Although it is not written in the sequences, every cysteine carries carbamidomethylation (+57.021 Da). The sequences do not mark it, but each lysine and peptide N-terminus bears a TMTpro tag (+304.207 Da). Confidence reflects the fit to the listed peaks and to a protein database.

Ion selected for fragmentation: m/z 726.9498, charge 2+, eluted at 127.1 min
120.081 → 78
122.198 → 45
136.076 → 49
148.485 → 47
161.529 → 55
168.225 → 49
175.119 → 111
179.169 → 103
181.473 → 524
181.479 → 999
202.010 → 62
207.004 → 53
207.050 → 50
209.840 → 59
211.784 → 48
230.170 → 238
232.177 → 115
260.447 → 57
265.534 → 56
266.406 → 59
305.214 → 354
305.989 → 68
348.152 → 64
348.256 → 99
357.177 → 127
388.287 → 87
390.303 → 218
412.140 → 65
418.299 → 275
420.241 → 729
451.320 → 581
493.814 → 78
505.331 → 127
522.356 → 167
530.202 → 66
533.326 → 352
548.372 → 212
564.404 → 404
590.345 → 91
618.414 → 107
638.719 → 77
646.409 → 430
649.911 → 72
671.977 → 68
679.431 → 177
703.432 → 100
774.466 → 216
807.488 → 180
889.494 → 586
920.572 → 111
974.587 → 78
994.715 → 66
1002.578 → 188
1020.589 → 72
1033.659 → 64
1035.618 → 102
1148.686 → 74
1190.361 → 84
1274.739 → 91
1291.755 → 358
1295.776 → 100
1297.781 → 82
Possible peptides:
  DLLQDLK (confidence 90%)
  DILQDLK (confidence 5%)
The sequence fits with Ile and with Leu.
Calculated monoisotopic mass: 1451.8845 Da; Precursor mass error: +0.4 ppm; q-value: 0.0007; Order taken from the database: none
Fragment ions (first sequence):
y1 +K 451.320
y2 +L 564.404
y3 +D 679.431
y4 +Q 807.488
y5 +L 920.572
y6 +L 1033.659
b1 +D 420.241
b2 +L 533.326
b3 +L 646.409
b4 +Q 774.466
b5 +D 889.494
b6 +L 1002.578
a2 505.331
a3 618.414
a6 974.587
LQD internal 357.177
tag ion 305.214

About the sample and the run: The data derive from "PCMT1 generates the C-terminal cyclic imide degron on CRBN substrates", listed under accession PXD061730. Organisms in this study: Homo sapiens and Mus musculus. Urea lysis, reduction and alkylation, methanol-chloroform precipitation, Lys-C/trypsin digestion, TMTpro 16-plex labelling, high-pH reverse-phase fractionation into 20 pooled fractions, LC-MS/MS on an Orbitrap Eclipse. The sample: run type: fraction series; material: hippocampus; tmt channels: wild type and Crbn knockout mice (4 each); fraction: 10. Cleaved with trypsin. These are HCD spectra acquired on Orbitrap Eclipse.